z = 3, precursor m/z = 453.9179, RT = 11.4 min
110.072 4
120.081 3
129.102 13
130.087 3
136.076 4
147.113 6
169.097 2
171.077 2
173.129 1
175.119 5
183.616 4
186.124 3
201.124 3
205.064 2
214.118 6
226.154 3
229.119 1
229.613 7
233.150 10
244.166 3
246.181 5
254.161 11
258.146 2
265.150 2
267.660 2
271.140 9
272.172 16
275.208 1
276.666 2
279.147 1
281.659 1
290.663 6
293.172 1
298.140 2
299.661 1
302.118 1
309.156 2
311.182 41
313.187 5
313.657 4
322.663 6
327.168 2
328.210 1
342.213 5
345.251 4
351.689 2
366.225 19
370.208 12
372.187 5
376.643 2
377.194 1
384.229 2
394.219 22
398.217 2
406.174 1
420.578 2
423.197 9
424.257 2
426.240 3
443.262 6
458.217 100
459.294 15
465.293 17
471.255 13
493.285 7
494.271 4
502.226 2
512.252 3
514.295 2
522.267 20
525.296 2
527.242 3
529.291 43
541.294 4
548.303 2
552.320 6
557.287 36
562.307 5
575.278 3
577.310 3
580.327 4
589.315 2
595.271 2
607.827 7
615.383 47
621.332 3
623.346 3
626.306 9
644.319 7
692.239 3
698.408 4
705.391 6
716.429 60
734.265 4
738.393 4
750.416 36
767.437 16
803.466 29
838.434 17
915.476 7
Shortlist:
- KGIEESLKDNVK (medium, 75%)
Neutral mass: 1358.732 Da
Labelled peaks:
mz,ion
458.217,y4-NH3
716.429,y6
557.287,b5
803.466,y7
522.267,y9-H2O^2
471.255,int(LKDN)
129.102,y1-H2O
370.208,b7-H2O^2
626.306,b6-H2O
229.613,y4-NH3^2
915.476,y8-NH3
644.319,b6
607.827,y11-NH3^2
147.113,y1
322.663,b6^2
443.262,b8^2
246.181,y2
342.213,y3-H2O
698.408,y6-H2O
313.657,b6-H2O^2
130.087,y1-NH3
186.124,b2
169.097,b2-NH3
293.172,y5-H2O^2
279.147,b5^2

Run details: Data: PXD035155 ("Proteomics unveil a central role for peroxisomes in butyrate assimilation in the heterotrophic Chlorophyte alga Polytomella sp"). Species: Polytomella sp. SAG 198.80. The digestion used trypsin. Acquisition instrument: Q Exactive HF.